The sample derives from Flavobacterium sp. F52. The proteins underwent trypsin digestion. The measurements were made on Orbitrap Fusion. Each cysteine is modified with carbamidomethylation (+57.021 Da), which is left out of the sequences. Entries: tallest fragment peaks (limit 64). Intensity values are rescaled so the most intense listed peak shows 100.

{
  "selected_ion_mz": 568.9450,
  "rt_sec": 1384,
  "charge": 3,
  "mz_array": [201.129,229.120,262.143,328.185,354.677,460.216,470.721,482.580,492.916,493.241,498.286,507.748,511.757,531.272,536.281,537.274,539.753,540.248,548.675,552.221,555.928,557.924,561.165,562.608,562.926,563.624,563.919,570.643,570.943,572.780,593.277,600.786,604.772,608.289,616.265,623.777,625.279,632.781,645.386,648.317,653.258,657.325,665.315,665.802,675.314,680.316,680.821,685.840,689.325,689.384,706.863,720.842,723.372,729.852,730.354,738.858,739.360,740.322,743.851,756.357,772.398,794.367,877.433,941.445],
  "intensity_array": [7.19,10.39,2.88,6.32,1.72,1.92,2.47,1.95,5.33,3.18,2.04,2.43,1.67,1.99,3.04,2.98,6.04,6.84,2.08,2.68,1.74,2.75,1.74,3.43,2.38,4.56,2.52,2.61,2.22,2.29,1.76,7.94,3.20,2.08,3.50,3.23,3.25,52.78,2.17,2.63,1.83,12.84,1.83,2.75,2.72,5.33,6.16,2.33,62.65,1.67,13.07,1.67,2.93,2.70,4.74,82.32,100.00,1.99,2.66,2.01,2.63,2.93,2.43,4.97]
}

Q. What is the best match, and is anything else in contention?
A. DIVLGEHFEQM(ox)KDK
Match confidence: very high
Other contenders: none

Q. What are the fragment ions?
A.
  229.12 b2
  262.14 y2
  328.19 b3
  498.29 b5
  511.76 b9-H2O++
  537.27 y4
  539.75 y8++
  600.79 y10-CH4SO++
  623.78 y10-H2O++
  632.78 y10++
  657.33 y11-CH4SO++
  680.32 y11-H2O++
  680.82 y11-NH3++
  689.33 y11++
  706.86 y12-CH4SO++
  729.85 y12-H2O++
  730.35 y12-NH3++
  738.86 y12++
  739.36 y12++ 13C
  794.37 y6
  877.43 y7-CH4SO
  941.45 y7

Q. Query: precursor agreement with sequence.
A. Theoretical m/z = 568.9469, thus error = -3.3 ppm.

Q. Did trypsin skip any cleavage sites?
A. Yes, 1; the enzyme did not cut after K12.

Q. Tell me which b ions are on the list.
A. b2, b3 and b5.